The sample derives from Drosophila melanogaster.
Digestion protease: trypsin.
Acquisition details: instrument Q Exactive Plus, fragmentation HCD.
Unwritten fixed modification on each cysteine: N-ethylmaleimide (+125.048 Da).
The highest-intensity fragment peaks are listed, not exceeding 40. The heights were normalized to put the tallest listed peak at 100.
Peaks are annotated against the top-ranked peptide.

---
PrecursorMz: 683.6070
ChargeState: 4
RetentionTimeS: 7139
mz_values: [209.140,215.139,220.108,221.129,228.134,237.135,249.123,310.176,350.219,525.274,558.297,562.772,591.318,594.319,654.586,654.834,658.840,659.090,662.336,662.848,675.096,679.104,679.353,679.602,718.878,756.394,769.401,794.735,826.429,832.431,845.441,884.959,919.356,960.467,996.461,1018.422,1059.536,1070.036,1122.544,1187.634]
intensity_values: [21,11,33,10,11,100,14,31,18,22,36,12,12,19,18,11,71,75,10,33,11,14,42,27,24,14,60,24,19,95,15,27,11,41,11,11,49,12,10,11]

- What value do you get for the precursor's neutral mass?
  The value is 2730.399 Da, the product of (m/z − 1.00728) and 4.

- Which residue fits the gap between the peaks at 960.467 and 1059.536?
  A gap of 99.069 fits valine (V), residue mass 99.068.

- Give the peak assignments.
  310.176,y2 +YK
845.441,y7
960.467,y8 +D
1059.536,y9 +V
1187.634,y10 +K
594.319,y10^2
662.848,y11^2 +H
884.959,y15^2
1070.036,y18^2 +NQQ
756.394,y19^3 +K
794.735,y20^3 +D
832.431,y21^3 +L
658.840,y22^4 +H
237.135,b2 +VH
350.219,b3 +L
558.297,b14^3
591.318,b15^3 +V
209.140,a2
679.104,parent-H2O^4
679.353,parent-NH3^4
215.139,TI internal
221.129,TF-CO internal
249.123,TF internal
659.090,y22^4 isotope
679.602,parent-NH3^4 isotope

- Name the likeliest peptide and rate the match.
  1. VHLDKNQQTTIEHKVDTFTSVYK 99%